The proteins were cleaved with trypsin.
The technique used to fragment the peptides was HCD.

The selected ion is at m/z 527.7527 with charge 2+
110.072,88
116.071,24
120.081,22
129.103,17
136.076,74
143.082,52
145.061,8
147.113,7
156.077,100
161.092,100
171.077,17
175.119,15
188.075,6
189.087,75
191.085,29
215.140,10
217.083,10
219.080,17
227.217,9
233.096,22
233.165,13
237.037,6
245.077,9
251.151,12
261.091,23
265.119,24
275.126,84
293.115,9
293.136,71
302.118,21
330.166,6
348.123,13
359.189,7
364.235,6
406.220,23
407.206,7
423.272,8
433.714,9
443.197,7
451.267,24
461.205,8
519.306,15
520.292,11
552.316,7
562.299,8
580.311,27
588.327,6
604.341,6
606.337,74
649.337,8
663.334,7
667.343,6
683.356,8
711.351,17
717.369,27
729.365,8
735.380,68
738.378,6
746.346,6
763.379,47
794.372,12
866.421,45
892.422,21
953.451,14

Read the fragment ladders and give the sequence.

Precursor m/z 527.7527 at 2+ works out to 1053.491 Da neutral mass.

The y series goes from the C-terminus, and its starting value is water plus a proton (19.018):
y1 156.077: +137.059 = H
y2 293.136: +137.059 = H
y3 406.220: +113.084 = L/I
y4 519.306: +113.086 = L/I
y5 606.337: +87.031 = S
y6 735.380: +129.043 = E
y7 866.421: +131.041 = M
y8 953.451: +87.030 = S
The whole peptide (MH+) lies 101.05 above the last y ion, matching T

The matching peptide is TSMESLIHH; 1053.491 Da is its calculated mass. Note that the steps do not separate L from I.

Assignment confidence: high
Explained peaks: 110.072 [immonium H] | 156.077 [y(1)] | 161.092 [a(2)] | 171.077 [b(2)-18] | 189.087 [b(2)] | 191.085 [int. SM-28] | 217.083 [int. ES] | 219.080 [int. SM] | 233.096 [int. ME-28] | 251.151 [int. IH] | 261.091 [int. ME] | 275.126 [y(2)-18] | 293.136 [y(2)] | 302.118 [b(3)-18] | 330.166 [int. ESL] | 348.123 [int. SME] | 359.189 [y(6)-18^2+] | 364.235 [int. LIH] | 406.220 [y(3)] | 433.714 [y(7)^2+] | 451.267 [int. SLIH] | 461.205 [int. MESL] | 519.306 [y(4)] | 588.327 [y(5)-18] | 606.337 [y(5)] | 717.369 [y(6)-18] | 735.380 [y(6)] | 866.421 [y(7)] | 953.451 [y(8)]